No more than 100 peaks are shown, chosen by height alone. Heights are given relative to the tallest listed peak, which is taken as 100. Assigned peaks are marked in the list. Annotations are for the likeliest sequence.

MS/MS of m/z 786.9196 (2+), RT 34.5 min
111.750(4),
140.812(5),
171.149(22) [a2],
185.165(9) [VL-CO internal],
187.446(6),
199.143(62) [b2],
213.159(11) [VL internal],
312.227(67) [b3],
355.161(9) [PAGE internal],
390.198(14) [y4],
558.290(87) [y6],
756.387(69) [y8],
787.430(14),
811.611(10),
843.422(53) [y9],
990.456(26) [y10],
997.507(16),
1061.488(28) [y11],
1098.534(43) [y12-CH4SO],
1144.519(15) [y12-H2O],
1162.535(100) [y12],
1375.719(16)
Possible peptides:
1. VVLVTAM[Oxidation]SPTPAGEGK (prob. 0.99)
Modifications: oxidation on M7 | Chemical formula: C68H117N17O23S | Mass error: +1.1 ppm | Bond coverage: 9 of 15 | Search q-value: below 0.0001 | Protein's organism: Staphylococcus aureus

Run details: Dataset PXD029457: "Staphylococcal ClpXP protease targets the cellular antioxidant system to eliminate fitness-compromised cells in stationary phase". Biological source: Staphylococcus aureus. Digestion protease: trypsin. Measured on Orbitrap Fusion Lumos.